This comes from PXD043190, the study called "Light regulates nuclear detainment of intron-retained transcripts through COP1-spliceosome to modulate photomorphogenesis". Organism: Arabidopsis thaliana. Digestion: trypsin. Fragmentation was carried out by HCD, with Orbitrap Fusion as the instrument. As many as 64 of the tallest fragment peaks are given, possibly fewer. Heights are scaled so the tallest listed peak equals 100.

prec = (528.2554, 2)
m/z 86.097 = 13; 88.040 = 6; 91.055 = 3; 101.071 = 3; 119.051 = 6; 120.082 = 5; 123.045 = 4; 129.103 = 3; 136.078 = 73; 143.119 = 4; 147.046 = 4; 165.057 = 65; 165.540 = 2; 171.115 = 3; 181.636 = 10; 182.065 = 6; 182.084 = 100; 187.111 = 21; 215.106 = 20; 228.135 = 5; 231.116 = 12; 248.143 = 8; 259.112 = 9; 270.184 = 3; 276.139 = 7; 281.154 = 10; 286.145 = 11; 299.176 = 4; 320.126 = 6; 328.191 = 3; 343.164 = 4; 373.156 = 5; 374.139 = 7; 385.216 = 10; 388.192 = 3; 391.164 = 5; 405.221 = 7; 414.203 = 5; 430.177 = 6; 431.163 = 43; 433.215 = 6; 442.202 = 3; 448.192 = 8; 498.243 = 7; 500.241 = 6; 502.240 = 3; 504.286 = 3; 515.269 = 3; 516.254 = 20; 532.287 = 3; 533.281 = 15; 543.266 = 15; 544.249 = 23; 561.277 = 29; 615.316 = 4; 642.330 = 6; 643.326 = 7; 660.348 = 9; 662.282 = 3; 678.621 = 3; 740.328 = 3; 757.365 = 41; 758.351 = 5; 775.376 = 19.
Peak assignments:
- y1, 182.08
- y2, 281.15
- b2, 276.14
- b3, 391.16
- b4, 448.19
- b5, 561.28
- b6, 660.35
- b7, 775.38
- b2-NH3, 259.11
- b3-H2O, 373.16
- b3-NH3, 374.14
- b4-H2O, 430.18
- b4-NH3, 431.16
- b5-H2O, 543.27
- b5-NH3, 544.25
- b6-H2O, 642.33
- b6-NH3, 643.33
- b7-H2O, 757.37
- b7-NH3, 758.35
- a1, 101.07
- a2, 248.14
- a5, 533.28
- internal GL-CO, 143.12
- internal GL, 171.12
- internal VD-CO, 187.11
- internal VD, 215.11
- internal GLV, 270.18
- internal DGL, 286.15
- internal LVD, 328.19
- internal DGLV, 385.22
- internal FDGL, 433.22
- L/I immonium, 86.10
- D immonium, 88.04
- F immonium, 120.08
- Y immonium, 136.08
Shortlist: {"QFDGLVDVY": "confident"}
Chemical formula: C49H70N10O16; Precursor mass error: -0.8 ppm; Bonds covered: 7 of 8; Source protein: ADP,ATP carrier protein 1, mitochondrial (AAC1, P31167); Residues: 228-236; Precursor neutral mass: 1054.496 Da; Specificity: one end was not made by the enzyme; Residues whose order the peaks leave open: Q1-F2